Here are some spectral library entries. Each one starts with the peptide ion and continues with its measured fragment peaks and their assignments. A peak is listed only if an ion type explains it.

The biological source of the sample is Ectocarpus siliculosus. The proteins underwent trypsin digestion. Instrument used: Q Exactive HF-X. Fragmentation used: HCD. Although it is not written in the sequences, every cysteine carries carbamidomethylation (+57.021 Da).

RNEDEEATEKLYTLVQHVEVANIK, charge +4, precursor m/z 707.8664
260.197 -> 14 = y2
445.279 -> 24 = y4
455.263 -> 42 = y8++
510.287 -> 14 = y9-H2O++
510.778 -> 14 = y9-NH3++
515.220 -> 27 = b4
544.348 -> 20 = y5
625.367 -> 12 = y11++
644.259 -> 28 = b5
649.306 -> 30 = b11-H2O++
658.310 -> 51 = b11++
673.389 -> 84 = y6
675.896 -> 25 = y12++
686.335 -> 29 = b17+++
703.373 -> 15 = precursor-H2O++++
703.617 -> 39 = precursor-NH3++++
703.864 -> 45 = precursor-NH3++++ 13C
739.841 -> 17 = b12++
757.424 -> 59 = y13++
762.376 -> 35 = b19+++
772.460 -> 73 = y7
773.307 -> 60 = b6
781.358 -> 14 = b13-H2O++
790.366 -> 25 = b13++
795.397 -> 18 = b20+++
813.964 -> 43 = y14++
819.071 -> 14 = b21+++
837.907 -> 17 = b14-H2O++
844.342 -> 59 = b7
846.907 -> 28 = b14++
857.100 -> 14 = b22+++
878.010 -> 17 = y15++
896.447 -> 19 = b15++
909.517 -> 65 = y8
927.378 -> 17 = b8-H2O
945.391 -> 36 = b8
960.476 -> 47 = b16++
1020.555 -> 15 = y9-NH3
1037.576 -> 26 = y9
1074.434 -> 100 = b9
1202.534 -> 20 = b10
Probability: 99%

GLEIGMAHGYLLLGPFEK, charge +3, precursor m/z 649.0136
136.076 -> 11 = Y immonium
143.118 -> 100 = a2
147.113 -> 9 = y1
155.081 -> 4 = GP internal
171.113 -> 57 = b2
209.104 -> 4 = AH internal
215.139 -> 15 = LE-CO internal
243.133 -> 5 = LE internal
258.145 -> 6 = y2-H2O
276.155 -> 8 = y2
300.155 -> 29 = b3
302.149 -> 5 = GPF internal
374.168 -> 4 = PFE internal
397.165 -> 5 = GMAH internal
423.225 -> 4 = y3
431.192 -> 6 = GPFE internal
520.275 -> 19 = y4
577.298 -> 46 = y5
637.351 -> 20 = y11++
672.872 -> 5 = y12++
690.381 -> 26 = y6
766.899 -> 30 = y14++
803.467 -> 13 = y7
823.444 -> 19 = y15++
878.960 -> 12 = y16-H2O++
887.962 -> 12 = y16++
916.551 -> 9 = y8
1029.490 -> 5 = b10
1079.612 -> 7 = y9
1136.636 -> 26 = y10
1142.562 -> 6 = b11
1255.656 -> 5 = b12
1273.688 -> 8 = y11
1344.734 -> 4 = y12
Probability: 99%

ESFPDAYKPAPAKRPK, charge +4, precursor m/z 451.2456
129.102 -> 95 = y1-H2O
130.086 -> 11 = y1-NH3
136.076 -> 75 = Y immonium
199.071 -> 14 = b2-H2O
284.125 -> 29 = PDA internal
348.731 -> 55 = y6++
432.775 -> 28 = y8++
447.185 -> 16 = SFPD internal
480.277 -> 100 = y13+++
496.819 -> 11 = y9++
528.361 -> 12 = y4
575.284 -> 15 = PDAYK internal
578.351 -> 11 = y10++
599.394 -> 13 = y5
613.875 -> 28 = y11++
671.386 -> 65 = y12++
696.454 -> 55 = y6
719.908 -> 14 = y13++
864.542 -> 60 = y8
Probability: 99%